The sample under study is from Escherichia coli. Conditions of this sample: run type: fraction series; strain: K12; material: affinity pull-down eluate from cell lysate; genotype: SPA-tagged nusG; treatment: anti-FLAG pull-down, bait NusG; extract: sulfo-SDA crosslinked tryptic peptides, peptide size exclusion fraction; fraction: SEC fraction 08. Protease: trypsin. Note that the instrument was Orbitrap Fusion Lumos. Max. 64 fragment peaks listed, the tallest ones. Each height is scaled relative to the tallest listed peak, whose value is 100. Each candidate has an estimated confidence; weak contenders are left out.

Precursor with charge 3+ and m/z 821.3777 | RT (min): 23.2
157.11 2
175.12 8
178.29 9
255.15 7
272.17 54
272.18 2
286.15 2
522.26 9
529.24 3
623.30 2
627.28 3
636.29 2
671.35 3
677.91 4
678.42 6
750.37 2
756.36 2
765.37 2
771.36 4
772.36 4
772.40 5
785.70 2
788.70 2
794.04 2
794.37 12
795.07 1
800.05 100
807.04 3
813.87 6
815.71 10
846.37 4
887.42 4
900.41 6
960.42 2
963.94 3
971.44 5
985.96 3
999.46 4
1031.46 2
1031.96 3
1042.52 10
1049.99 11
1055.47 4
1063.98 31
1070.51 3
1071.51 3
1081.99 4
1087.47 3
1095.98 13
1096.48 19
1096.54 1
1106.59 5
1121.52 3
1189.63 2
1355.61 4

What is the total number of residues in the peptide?
The peptide is 22 residues long.

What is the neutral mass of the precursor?
First m/z − 1.00728, then × 3: 2461.111 Da.

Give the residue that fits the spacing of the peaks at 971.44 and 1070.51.
Gap: 99.07 | Match: valine (V) | Residue mass: 99.07

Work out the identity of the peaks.
  175.12 y1+ +R
  272.17 y2+ +P
  671.35 y7+
  772.40 y8+ +T
  887.42 y9+ +D
  522.26 y10++ +R
  623.30 y12++ +SD
  1031.96 y19++
  286.15 b2+ +RE
  529.24 b4+ +NE
  771.36 b6+ +LE
  900.41 b7+ +E
  971.44 b8+ +A
  1070.51 b9+ +V
  960.42 b17++
  1031.46 b19++ +AA
  1095.98 b20++ +E
  157.11 y1-H2O+
  255.15 y2-NH3+
  1355.61 b12-CH4SO+
  1087.47 b20-NH3++
  1042.52 a9+
  800.05 p-CH4SO+++
  815.71 p-NH3+++
  1071.51 b9+ isotope
  1096.48 b20++ isotope

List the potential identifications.
RENELEEAVM[Oxidation]SDRDTGAAAEPR
Assignment confidence: 0.99

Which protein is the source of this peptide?
Translation initiation factor IF-2 (infB, P0A706), residues 369 to 390.

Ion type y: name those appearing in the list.
y1, y2, y7, y8, y9, y10, y12 and y19.

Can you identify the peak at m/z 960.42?
The peak at m/z 960.42 is b17++: the first 17 residues (RENELEEAVMSDRDTGA), charge 2+.

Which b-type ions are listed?
b2, b4, b6, b7, b8, b9, b17, b19 and b20.